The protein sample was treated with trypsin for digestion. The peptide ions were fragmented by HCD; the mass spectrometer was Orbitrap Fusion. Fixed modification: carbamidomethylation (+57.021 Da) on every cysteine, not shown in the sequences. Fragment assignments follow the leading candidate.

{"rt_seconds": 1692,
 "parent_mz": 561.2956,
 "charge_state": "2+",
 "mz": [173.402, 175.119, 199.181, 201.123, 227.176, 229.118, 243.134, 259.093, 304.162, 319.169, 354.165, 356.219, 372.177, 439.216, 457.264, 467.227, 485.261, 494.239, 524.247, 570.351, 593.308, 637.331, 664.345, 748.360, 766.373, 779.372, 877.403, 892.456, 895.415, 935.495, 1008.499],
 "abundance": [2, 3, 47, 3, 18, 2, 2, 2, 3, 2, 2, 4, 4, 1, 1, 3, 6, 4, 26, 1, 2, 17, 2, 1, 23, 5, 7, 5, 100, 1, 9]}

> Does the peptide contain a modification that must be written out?
No, there is none to report.

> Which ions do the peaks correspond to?
175.119	y1 +R
304.162	y2 +E
467.227	y3 +Y
524.247	y4 +G
637.331	y5 +L
319.169	y5++
766.373	y6 +E
895.415	y7 +E
1008.499	y8 +I
227.176	b2 +LI
356.219	b3 +E
485.261	b4 +E
748.360	y6-H2O
877.403	y7-H2O
199.181	a2
457.264	a4
243.134	internal IE
259.093	internal EE
354.165	internal IEE-H2O
372.177	internal IEE

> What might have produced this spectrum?
LIEELGYER - very strong, 99%

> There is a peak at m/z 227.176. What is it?
Peak m/z 227.176 -> b2: the first 2 residues (LI), charge 1+.

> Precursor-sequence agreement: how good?
m/z calculated: 561.2955. Resulting error: +0.2 ppm.

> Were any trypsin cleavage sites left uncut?
None.